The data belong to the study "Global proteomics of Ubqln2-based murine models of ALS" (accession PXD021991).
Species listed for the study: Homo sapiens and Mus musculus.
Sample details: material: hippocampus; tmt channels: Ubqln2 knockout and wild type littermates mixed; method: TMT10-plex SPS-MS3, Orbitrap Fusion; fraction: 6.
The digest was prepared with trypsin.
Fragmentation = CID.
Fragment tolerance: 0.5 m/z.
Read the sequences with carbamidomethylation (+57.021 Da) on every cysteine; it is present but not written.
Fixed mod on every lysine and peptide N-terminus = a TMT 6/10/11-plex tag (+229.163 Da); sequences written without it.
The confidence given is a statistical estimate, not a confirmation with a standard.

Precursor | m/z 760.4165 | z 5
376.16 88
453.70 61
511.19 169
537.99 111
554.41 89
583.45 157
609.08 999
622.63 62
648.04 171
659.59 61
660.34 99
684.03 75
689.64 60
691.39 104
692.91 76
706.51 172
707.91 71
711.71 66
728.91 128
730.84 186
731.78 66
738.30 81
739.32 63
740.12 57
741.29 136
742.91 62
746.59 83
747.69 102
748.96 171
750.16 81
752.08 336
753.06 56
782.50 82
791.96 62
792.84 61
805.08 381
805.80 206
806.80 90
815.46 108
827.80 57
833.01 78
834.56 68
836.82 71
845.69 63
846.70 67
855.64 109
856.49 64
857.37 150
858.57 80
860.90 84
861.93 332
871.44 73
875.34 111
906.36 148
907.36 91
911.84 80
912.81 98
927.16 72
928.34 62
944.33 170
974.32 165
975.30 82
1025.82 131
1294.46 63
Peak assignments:
738.30 → y8
906.36 → y10
453.70 → y10^2
537.99 → y12^2
805.08 → y18^2
861.93 → y19^2
511.19 → b3
609.08 → b11^2
907.36 → y10 isotope
Suggested sequence: APLPPSGPAQAPAPTPAPTQLPTPAPAPAPAPASGPGPR
Assignment confidence: 60%
Could also be: none